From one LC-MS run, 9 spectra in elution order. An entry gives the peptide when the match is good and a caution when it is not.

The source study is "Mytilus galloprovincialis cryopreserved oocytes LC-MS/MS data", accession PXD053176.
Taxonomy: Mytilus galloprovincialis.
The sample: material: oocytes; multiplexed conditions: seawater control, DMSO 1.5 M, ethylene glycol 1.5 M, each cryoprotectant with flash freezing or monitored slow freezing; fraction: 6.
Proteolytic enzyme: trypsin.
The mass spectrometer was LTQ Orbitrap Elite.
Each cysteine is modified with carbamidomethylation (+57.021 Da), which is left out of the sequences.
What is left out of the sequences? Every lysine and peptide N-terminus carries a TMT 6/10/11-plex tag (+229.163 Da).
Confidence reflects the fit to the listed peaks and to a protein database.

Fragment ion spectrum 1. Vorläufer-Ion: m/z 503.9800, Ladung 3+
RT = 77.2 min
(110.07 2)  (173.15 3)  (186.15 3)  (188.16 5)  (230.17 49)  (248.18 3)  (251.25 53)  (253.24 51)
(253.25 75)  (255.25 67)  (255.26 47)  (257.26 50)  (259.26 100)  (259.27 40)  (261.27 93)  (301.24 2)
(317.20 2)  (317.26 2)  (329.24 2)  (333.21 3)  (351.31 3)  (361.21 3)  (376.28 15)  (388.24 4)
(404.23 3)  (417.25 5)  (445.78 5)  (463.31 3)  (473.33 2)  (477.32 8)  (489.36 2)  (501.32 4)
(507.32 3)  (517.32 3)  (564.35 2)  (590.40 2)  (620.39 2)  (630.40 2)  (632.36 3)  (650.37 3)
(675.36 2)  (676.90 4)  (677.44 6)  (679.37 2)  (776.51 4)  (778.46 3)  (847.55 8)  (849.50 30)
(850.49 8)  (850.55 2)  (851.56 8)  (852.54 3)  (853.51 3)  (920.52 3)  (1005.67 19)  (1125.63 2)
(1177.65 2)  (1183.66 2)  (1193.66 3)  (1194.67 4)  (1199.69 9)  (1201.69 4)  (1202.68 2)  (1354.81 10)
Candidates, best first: none found
Observed mass: 1508.918 Da

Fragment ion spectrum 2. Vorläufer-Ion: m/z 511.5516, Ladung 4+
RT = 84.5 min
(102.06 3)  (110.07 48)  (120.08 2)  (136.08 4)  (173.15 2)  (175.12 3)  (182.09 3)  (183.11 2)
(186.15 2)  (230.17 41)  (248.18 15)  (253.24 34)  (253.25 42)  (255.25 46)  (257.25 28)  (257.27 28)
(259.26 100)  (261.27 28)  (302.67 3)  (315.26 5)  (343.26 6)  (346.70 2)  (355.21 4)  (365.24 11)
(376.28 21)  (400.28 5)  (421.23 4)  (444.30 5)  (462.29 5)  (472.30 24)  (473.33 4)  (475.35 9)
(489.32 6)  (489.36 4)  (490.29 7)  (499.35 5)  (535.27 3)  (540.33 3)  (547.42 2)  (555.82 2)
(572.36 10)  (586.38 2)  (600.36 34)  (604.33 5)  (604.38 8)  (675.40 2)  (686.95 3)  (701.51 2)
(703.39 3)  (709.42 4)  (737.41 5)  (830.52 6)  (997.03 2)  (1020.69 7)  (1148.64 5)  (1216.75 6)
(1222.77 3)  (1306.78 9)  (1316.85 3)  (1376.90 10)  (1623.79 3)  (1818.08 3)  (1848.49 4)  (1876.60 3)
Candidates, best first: unidentified
Observed mass: 2042.177 Da

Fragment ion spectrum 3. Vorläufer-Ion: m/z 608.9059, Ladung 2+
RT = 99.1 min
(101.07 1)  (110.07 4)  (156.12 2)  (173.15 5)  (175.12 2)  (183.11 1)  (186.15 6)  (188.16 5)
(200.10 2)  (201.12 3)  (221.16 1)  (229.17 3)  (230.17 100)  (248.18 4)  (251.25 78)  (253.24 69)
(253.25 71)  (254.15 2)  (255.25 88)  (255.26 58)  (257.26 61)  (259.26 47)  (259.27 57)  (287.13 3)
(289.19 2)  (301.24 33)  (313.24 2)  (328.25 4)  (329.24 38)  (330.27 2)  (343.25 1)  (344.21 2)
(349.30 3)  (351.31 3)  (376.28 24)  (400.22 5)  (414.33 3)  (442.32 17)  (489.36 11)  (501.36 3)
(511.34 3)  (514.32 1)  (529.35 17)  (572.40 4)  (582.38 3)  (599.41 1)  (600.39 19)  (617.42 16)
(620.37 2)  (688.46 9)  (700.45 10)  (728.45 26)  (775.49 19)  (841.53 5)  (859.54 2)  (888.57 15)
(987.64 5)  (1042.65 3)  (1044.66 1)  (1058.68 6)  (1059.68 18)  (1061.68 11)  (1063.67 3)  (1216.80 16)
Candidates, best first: {"VLSAQIK": 0.90}
Chemical formula: C50[13C]8H103N11[15N]2O14
Observed mass: 1215.797 Da
Order not shown by the fragments: none
Fragment assignments: 230.17 (whole tag) | 329.24 (b1+) | 301.24 (a1+) | 728.45 (b5+) | 376.28 (y1+) | 600.39 (b4+) | 775.49 (y5+) | 442.32 (b2+) | 529.35 (b3+) | 1216.80 (precursor+) | 617.42 (y3+) | 888.57 (y6+) | 489.36 (y2+) | 700.45 (a5+) | 688.46 (y4+) | 400.22 (int LSAQ) | 841.53 (b6+) | 572.40 (a4+) | 287.13 (int SAQ) | 501.36 (a3+) | 582.38 (b4-H2O+) | 414.33 (a2+) | 511.34 (b3-H2O+) | 599.41 (y3-H2O+) | 101.07 (imm. Q)

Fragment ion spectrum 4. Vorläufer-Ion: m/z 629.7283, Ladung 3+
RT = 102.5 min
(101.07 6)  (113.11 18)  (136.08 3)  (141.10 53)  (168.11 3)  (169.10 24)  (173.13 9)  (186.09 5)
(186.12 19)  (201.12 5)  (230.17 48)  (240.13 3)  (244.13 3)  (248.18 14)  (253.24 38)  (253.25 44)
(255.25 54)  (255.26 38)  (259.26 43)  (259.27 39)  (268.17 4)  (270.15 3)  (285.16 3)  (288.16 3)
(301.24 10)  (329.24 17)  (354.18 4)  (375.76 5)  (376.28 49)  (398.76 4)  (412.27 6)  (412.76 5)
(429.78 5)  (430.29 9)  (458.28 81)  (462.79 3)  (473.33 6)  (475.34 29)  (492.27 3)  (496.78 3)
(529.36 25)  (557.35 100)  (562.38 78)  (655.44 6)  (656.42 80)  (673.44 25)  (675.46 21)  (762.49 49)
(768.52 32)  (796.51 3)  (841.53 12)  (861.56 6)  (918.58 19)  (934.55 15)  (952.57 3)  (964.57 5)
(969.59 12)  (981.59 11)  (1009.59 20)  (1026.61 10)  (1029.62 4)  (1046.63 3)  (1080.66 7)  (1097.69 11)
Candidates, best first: none found
Observed mass: 1886.163 Da

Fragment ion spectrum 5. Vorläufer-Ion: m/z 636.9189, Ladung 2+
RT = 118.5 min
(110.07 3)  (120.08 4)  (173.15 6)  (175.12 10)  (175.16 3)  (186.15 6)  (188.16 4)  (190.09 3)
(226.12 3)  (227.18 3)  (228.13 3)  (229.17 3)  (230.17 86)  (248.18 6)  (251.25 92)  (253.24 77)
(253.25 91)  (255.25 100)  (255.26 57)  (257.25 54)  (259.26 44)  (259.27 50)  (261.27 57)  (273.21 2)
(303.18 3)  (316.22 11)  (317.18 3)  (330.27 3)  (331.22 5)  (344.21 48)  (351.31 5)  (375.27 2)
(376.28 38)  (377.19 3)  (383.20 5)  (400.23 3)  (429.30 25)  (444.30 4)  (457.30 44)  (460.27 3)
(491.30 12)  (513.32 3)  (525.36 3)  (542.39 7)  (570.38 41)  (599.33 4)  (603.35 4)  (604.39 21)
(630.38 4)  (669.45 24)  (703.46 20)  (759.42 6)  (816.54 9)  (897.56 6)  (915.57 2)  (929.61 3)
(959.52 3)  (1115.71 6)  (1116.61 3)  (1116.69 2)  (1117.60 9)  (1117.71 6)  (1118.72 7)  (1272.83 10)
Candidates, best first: {"NLIVIDK": 0.90}
Chemical formula: C53[13C]8H107N11[15N]2O15
Protein match: Epidermal growth factor receptor kinase substrate 8 (MGAL_10B049922, A0A8B6GM96)
Residues: 102-108
Taxon: Mytilus galloprovincialis
Observed mass: 1271.823 Da
Order not shown by the fragments: none
Fragment assignments: 230.17 (whole tag) | 344.21 (b1+) | 457.30 (b2+) | 570.38 (b3+) | 376.28 (y1+) | 429.30 (a2+) | 669.45 (b4+) | 604.39 (y3+) | 703.46 (y4+) | 491.30 (y2+) | 316.22 (a1+) | 1272.83 (precursor+) | 816.54 (y5+) | 542.39 (a3+) | 897.56 (b6+)

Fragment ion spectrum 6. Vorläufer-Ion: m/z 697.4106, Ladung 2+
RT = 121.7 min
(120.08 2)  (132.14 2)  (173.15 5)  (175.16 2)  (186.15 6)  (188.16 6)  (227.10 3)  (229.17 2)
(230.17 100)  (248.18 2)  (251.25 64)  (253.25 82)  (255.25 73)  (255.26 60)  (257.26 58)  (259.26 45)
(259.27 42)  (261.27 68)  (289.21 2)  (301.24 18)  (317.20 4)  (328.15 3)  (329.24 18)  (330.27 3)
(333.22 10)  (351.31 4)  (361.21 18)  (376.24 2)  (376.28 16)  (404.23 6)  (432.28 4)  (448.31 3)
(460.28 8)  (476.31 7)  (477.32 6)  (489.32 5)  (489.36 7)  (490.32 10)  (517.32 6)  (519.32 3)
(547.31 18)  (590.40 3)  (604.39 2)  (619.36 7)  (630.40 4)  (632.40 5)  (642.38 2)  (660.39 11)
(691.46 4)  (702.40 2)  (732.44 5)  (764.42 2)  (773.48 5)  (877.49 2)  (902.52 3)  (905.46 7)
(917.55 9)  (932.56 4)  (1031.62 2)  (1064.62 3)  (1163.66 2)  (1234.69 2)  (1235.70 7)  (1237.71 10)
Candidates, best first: {"SSLICIDK": 0.45, "SSLICDIK": 0.25}
Two adjacent residues could be the other way round.
Observed mass: 1392.807 Da
Fragment assignments for the leading candidate: 230.17 (whole tag) | 376.28 (y1+) | 404.23 (b2+) | 517.32 (b3+) | 489.32 (a3+) | 630.40 (b4+) | 317.20 (b1+) | 376.24 (a2+) | 289.21 (a1+) | 764.42 (y4+) | 877.49 (y5+) | 604.39 (y3+)
Further peaks fit a co-eluting peptide: MVSLIENK, charge 2, m/z 696.42; its peaks: 460.28 (b2+) | 490.32 (y2+) | 547.31 (b3+) | 619.36 (y3+) | 660.39 (b4+) | 732.44 (y4+) | 773.48 (b5+) | 902.52 (b6+) | 932.56 (y6+)

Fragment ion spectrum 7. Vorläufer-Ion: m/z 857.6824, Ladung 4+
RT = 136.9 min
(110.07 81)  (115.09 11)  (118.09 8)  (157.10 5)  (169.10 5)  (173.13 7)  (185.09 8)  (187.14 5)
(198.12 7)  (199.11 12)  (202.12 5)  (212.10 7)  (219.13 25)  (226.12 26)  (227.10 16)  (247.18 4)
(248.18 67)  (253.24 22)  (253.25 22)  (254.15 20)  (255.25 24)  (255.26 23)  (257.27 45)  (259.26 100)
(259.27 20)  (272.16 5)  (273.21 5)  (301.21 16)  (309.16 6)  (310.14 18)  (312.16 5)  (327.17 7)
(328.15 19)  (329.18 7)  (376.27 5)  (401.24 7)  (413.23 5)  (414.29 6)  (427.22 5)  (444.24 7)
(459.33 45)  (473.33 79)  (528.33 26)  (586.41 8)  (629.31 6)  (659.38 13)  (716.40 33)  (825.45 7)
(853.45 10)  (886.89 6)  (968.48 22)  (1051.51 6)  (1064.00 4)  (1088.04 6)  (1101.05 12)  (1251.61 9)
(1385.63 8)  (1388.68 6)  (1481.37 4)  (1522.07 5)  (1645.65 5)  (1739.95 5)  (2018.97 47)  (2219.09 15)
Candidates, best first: {"AFCQTERYKCTDEASSSSSTLSPK": 0.45}
Observed mass: 3426.700 Da
Fragment assignments: 473.33 (y2+) | 2018.97 (b12+) | 301.21 (b1+) | 2219.09 (b14+) | 1101.05 (b14-H2O++) | 273.21 (a1+) | 376.27 (y1+)

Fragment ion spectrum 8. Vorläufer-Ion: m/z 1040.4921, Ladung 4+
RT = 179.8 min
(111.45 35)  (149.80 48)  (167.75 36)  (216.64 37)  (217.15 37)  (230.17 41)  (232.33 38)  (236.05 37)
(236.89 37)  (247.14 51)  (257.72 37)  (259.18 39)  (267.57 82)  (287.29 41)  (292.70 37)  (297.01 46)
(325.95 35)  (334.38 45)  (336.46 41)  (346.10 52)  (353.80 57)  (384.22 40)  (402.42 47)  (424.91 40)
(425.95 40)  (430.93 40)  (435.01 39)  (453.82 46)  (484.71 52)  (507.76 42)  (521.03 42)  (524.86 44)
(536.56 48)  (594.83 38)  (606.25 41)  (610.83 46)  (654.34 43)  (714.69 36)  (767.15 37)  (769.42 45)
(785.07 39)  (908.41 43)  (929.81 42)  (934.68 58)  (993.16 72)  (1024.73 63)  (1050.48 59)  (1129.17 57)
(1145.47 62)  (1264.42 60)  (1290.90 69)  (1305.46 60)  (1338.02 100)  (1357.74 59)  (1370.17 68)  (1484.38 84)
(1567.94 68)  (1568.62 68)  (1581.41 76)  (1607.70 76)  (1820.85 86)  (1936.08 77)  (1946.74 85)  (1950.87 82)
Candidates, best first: {"AQSGENTPISLERLNNVCMDDFFDTQGSRQTNER": 0.60}
Observed mass: 4157.939 Da
Fragment assignments: 1820.85 (b30++) | 908.41 (y15++) | 230.17 (whole tag)

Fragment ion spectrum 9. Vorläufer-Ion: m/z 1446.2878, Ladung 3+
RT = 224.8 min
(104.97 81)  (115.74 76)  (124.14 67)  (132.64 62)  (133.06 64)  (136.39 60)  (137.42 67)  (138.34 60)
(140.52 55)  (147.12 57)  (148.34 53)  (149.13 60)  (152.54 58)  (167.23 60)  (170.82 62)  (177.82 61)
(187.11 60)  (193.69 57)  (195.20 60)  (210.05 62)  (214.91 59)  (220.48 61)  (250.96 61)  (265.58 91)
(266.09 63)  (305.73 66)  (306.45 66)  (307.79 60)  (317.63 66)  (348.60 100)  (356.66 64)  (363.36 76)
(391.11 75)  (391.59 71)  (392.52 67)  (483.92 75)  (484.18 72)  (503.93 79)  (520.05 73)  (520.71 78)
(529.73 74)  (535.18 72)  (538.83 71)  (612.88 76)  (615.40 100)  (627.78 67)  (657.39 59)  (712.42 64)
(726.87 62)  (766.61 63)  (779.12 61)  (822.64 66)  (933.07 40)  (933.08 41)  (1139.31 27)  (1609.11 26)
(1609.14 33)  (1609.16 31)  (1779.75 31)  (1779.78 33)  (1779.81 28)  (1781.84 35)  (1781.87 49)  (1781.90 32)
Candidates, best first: not identified
Observed mass: 4335.842 Da